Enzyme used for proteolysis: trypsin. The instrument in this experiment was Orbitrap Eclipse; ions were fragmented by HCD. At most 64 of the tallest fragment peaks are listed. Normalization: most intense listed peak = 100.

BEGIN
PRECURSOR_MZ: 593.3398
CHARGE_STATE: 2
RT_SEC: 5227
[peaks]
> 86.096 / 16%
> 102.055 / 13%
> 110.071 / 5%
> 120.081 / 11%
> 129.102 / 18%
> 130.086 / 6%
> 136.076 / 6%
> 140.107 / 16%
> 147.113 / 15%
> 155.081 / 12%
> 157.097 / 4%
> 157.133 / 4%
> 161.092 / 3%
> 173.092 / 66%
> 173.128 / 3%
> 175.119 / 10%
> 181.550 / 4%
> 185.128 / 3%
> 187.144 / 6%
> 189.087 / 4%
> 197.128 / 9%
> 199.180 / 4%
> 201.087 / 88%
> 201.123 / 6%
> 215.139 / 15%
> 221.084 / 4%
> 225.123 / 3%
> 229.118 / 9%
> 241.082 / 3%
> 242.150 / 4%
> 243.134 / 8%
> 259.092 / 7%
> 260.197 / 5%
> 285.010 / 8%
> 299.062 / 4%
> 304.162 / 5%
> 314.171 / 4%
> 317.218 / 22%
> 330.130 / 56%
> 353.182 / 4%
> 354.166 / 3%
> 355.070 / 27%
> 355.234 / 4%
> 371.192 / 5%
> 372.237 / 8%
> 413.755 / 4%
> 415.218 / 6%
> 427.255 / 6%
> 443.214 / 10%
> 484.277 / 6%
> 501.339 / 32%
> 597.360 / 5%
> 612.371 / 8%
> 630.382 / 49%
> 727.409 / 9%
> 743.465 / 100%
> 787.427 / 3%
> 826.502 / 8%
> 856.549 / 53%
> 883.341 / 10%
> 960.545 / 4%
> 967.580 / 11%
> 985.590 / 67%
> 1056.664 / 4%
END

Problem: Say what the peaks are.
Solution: immonium L/I 86.096, immonium E 102.055, y1-H2O 129.102, y1-NH3 130.086, y1 147.113, a2 173.092, b2 201.087, int EI-CO 215.139, int EI-H2O 225.123, int EE-H2O 241.082, int K[+56.0262]G 242.150, int EI 243.134, int EE 259.092, y2 260.197, int EK[+56.0262] 314.171, y3 317.218, b3 330.130, int EK[+56.0262]G-H2O 353.182, int K[+56.0262]GL 355.234, int EK[+56.0262]G 371.192, y6 2+ 372.237, a4 415.218, int LEK[+56.0262] 427.255, b4 443.214, int LEK[+56.0262]G 484.277, y4 501.339, y5-H2O 612.371, y5 630.382, y6 743.465, y7 856.549, y8-H2O 967.580, y8 985.590

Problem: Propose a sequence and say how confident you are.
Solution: AEEILEK[+56.0262]GLK
Estimated probability: 0.90

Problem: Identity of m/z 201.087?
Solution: At m/z 201.087: b2, corresponding to the first 2 residues (AE), charge 1+.

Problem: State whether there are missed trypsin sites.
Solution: No missed cleavages.

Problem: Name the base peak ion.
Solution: The ion at m/z 743.465 is y6, corresponding to the last 6 residues (LEKGLK), charge 1+.

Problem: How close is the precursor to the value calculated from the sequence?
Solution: Referenced to the computed m/z of 593.3399, the error is -0.2 ppm.